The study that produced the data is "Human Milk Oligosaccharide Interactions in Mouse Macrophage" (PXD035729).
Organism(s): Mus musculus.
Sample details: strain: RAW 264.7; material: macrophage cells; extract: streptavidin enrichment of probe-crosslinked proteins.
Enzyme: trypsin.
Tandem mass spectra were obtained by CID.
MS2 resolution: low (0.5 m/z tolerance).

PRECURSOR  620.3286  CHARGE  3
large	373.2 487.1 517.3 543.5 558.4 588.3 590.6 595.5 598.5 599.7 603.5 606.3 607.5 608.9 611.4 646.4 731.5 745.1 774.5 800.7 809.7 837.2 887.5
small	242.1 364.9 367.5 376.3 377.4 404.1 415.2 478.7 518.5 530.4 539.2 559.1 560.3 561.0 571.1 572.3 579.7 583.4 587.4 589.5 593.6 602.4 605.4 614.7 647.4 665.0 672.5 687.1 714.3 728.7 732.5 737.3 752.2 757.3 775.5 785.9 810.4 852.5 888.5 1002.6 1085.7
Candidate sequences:
  LQEK(tmt)EDLQELNDR: firm
Modifications: a TMT 6/10/11-plex tag on K4
Chemical formula: C75[13C]4H132N21[15N]O29
Calculated monoisotopic mass: 1857.9635 Da
Bonds covered: 9 of 12
Protein: Prelamin-A/C (Lmna, P48678)
Species: Mus musculus
Precursor neutral mass: 1857.964 Da
Residues whose order the peaks leave open: L1-Q2, N11-R13
Matched peaks: 809.7 -> y11^2 | 774.5 -> y6 | 598.5 -> b8-18^2 | 646.4 -> y5 | 487.1 -> b6^2 | 887.5 -> y7 | 745.1 -> y10^2 | 607.5 -> b8^2 | 517.3 -> y4 | 543.5 -> b7^2 | 647.4 -> y5 iso1 | 775.5 -> y6 iso1 | 404.1 -> y3 | 364.9 -> b4^2 | 1085.7 -> b7 | 728.7 -> b10^2 or b4 | 242.1 -> b2 | 614.7 -> p-18^3 | 1002.6 -> y8 | 888.5 -> y7 iso1